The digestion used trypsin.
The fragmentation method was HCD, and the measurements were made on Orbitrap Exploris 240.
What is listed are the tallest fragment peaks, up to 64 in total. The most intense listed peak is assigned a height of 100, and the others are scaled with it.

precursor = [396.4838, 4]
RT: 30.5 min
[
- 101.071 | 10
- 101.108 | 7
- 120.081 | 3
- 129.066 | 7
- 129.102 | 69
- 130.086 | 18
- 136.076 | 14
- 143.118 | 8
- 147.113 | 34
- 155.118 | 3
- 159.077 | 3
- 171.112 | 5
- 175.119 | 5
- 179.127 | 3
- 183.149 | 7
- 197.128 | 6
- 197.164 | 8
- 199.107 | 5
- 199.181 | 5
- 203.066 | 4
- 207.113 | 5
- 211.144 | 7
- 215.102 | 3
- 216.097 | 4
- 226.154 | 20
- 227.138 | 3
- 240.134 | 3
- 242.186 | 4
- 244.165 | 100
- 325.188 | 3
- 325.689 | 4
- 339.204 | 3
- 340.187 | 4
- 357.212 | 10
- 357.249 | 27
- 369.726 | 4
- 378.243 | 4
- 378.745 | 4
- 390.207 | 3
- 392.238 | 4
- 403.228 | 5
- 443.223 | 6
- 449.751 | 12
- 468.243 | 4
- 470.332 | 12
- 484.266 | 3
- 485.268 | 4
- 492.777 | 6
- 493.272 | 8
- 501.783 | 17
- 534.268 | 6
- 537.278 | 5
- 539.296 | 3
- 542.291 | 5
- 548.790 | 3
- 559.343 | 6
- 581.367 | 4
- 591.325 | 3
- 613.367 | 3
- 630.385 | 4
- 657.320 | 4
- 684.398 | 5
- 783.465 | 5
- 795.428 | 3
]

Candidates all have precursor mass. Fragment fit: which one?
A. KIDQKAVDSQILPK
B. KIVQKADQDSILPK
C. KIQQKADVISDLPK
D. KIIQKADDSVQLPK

Option A: KIDQKAVDSQILPK.

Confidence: high
Marked peaks:
244.165,y2
129.102,y1-H2O
147.113,y1
357.249,y3
226.154,y2-H2O
130.086,y1-NH3
470.332,y4
449.751,b8²⁺
101.071,imm Q
357.212,b3
143.118,internal-AV-CO
493.272,b9²⁺
183.149,internal-LP-CO
211.144,internal-LP
101.108,a1
443.223,internal-DQKA
171.112,internal-AV
783.465,b7
684.398,b6
485.268,b4
581.367,y5-NH3
468.243,b4-NH3
242.186,b2
203.066,internal-DS
340.187,b3-NH3
392.238,b7²⁺
216.097,internal-SQ
548.790,b10-NH3²⁺
484.266,b9-H2O²⁺
227.138,y2-NH3
179.127,y3²⁺
613.367,b5
215.102,internal-VD
339.204,b3-H2O